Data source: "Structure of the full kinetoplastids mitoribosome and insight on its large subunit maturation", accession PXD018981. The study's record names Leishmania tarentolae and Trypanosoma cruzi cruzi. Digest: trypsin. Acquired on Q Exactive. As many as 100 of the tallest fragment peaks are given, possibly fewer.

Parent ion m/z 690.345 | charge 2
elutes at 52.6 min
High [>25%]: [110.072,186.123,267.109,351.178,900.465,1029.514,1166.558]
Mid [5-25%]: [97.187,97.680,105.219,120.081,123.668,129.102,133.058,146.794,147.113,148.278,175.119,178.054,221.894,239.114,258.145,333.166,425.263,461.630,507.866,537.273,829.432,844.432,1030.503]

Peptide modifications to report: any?
No, nothing to report.

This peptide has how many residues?
Peptide length = 11 residues.

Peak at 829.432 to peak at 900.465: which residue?
The gap comes to 71.033. The residue that fits is alanine (A), residue mass 71.037.

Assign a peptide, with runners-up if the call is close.
NVHEAQFEHLR
Confidence: near certain, 99%

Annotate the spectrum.
imm H at 110.072, imm F at 120.081, y1 at 175.119, a2 at 186.123, HE-CO internal at 239.114, HE internal at 267.109, b3-H2O at 333.166, b3 at 351.178, y3 at 425.263, y4-NH3 at 537.273, y6 at 829.432, y7 at 900.465, y8 at 1029.514, y9 at 1166.558

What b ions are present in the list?
b3.

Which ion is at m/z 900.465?
It is y7 at m/z 900.465: the last 7 residues (AQFEHLR), charge 1+.